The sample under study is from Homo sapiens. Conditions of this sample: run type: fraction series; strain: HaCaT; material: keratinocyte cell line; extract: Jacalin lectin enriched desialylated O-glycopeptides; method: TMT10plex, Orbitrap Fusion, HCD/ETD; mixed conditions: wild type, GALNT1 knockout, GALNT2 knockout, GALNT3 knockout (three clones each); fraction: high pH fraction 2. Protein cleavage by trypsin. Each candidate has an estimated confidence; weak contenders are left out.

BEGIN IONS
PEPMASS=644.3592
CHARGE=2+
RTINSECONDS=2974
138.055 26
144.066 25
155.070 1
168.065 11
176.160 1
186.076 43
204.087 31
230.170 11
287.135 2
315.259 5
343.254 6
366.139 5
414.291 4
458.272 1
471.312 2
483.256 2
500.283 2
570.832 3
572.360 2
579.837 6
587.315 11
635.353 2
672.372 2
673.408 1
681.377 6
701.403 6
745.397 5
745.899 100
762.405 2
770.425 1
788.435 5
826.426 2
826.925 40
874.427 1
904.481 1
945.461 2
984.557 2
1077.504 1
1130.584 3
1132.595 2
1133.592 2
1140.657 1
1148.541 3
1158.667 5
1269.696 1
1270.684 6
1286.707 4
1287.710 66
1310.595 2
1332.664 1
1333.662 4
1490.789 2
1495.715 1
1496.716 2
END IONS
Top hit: (+229.16)-LAGTESPVRE
Match confidence: 0.90
Not ruled out: none
PTMs: a TMT 6/10/11-plex tag on the N-terminus
Formula: C52[13C]4H95N14[15N]O19
Theoretical neutral mass: 1286.7033 Da
Explained intensity: 28%
Backbone bonds with an ion: 8 of 9
Protein match: Transferrin receptor protein 1 (TFRC, P02786)
Position in protein: 101-110
Species: Homo sapiens
Specificity: one end was not made by the enzyme
Ions assigned:
- 500.283: y4
- 587.315: y5 +S
- 874.427: y8 +GTE
- 945.461: y9 +A
- 343.254: b1 +(+229.16)-L
- 414.291: b2 +A
- 471.312: b3 +G
- 572.360: b4 +T
- 701.403: b5 +E
- 788.435: b6 +S
- 984.557: b8 +PV
- 1140.657: b9 +R
- 570.832: b9++
- 287.135: y2-NH3
- 483.256: y4-NH3
- 770.425: b6-H2O
- 315.259: a1
- 673.408: a5
- 635.353: precursor-H2O++
- 1287.710: precursor
- 230.170: whole tag